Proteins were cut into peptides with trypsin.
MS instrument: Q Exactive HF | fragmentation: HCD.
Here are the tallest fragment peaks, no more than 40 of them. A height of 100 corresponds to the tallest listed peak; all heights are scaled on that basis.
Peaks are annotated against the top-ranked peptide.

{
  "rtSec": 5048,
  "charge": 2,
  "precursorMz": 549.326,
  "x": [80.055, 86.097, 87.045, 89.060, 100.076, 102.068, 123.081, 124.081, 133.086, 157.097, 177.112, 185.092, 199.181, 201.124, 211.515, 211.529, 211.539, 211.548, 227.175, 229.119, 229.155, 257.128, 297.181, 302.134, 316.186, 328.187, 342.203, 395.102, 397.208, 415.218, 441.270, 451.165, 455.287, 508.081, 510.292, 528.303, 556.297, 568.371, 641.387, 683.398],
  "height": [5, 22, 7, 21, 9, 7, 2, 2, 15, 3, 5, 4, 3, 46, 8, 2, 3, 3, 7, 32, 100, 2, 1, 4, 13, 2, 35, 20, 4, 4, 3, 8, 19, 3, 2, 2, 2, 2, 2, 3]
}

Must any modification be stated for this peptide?
No.

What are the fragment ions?
- 86.097: imm. L/I
- 157.097: internal SP-CO
- 185.092: internal SP
- 199.181: internal IL-CO
- 201.124: a2
- 227.175: internal IL
- 229.119: b2
- 229.155: y2
- 302.134: internal DVS
- 316.186: y3
- 328.187: internal LDV
- 342.203: b3
- 415.218: internal LDVS
- 441.270: internal LLDV
- 455.287: b4
- 568.371: b5
- 683.398: b6

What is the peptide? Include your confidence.
DILLLDVSPL
Confidence in the match: near certain

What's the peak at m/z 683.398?
mz=683.398; ion=b6; description=the first 6 residues (DILLLD), charge 1+

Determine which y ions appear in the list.
y2 and y3.

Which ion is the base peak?
The ion observed at m/z 229.155 is y2. It represents the last 2 residues (PL), charge 1+.